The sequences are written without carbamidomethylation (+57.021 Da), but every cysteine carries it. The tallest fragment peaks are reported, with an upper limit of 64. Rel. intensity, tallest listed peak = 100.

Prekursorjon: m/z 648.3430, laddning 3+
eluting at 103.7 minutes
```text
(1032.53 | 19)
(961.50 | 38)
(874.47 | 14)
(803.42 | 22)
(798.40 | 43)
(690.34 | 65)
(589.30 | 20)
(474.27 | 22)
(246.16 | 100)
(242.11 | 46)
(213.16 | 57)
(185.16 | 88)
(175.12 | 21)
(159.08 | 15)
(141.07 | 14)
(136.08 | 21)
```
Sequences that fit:
#1 LVAAGDAEAIASALTDIDAR, firm
Formula: C82H139N23O31; Theoretical neutral mass: 1942.0007 Da; Error: +3.3 ppm; Matched intensity: 89%; Bonds covered: 11 of 19; Neutral mass: 1942.007 Da
Interpreted peaks: y2 (246.16) | a2 (185.16) | y6 (690.34) | b2 (213.16) | b9 (798.40) | y9 (961.50) | y4 (474.27) | y7 (803.42) | y1 (175.12) | y5 (589.30) | y10 (1032.53) | int AS (159.08) | y8 (874.47) | int AS-18 (141.07)

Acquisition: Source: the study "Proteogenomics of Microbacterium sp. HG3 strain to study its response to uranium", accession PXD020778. Taxonomy: Microbacterium sp. Sample details: strain: HG3. enzyme=trypsin. The peptides were measured on Q Exactive HF.